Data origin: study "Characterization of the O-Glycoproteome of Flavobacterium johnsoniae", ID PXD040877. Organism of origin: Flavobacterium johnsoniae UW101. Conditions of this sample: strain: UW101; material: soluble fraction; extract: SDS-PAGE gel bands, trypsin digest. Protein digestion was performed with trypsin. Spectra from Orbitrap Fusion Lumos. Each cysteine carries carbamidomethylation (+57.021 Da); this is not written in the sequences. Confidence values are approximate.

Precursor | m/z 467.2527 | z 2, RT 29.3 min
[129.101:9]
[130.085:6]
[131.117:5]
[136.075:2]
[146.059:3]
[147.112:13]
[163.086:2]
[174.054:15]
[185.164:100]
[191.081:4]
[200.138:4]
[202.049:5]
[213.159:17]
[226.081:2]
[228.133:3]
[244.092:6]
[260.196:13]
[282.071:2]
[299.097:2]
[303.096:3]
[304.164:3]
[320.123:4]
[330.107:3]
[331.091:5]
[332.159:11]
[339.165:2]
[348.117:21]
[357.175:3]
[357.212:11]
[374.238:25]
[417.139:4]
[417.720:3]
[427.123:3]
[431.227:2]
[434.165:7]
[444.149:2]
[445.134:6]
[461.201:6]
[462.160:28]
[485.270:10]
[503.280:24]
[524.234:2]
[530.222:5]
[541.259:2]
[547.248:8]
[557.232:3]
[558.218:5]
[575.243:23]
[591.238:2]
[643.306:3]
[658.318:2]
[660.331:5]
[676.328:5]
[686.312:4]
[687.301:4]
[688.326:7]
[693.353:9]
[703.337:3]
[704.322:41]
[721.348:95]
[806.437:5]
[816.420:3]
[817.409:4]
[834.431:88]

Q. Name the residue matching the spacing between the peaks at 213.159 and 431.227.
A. Gap of 218.068 observed, consistent with residue mass 218.069 for tryptophan (W) with dioxidation.

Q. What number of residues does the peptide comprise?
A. Residue count: 7.

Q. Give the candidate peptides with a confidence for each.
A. VLW[+31.9898]ENLK
Conf.: very likely

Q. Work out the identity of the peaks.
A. a2 = 185.164; y5 = 721.348; y6 = 834.431; y5-NH3 = 704.322; internal-W[+31.9898]EN = 462.160; y3 = 374.238; y4 = 503.280; internal-LW[+31.9898]EN = 575.243; internal-W[+31.9898]E = 348.117; b2 = 213.159; y1 = 147.112; y2 = 260.196; internal-LW[+31.9898] = 332.159; y3-NH3 = 357.212; y4-H2O = 485.270; y1-H2O = 129.101; internal-LW[+31.9898]E = 461.201; y1-NH3 = 130.085; internal-EN = 244.092; internal-NL-CO = 200.138; internal-W[+31.9898]E-CO = 320.123; y6-NH3 = 817.409; y6-H2O = 816.420; y5-H2O = 703.337; internal-ENL = 357.175; internal-NL = 228.133; internal-LW[+31.9898]-CO = 304.164; y6++ = 417.720; internal-W[+31.9898]E-H2O = 330.107; internal-W[+31.9898]EN-H2O = 444.149; internal-EN-H2O = 226.081; b3 = 431.227; internal-ENL-H2O = 339.165

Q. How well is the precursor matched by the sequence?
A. Taking 467.2556 as the calculated m/z, the error equals -6.3 ppm.

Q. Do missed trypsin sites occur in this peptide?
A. The peptide contains none.

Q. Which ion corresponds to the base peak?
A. Identity of m/z 185.164: a2 - the first 2 residues (VL), charge 1+, minus CO.

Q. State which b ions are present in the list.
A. b2 and b3.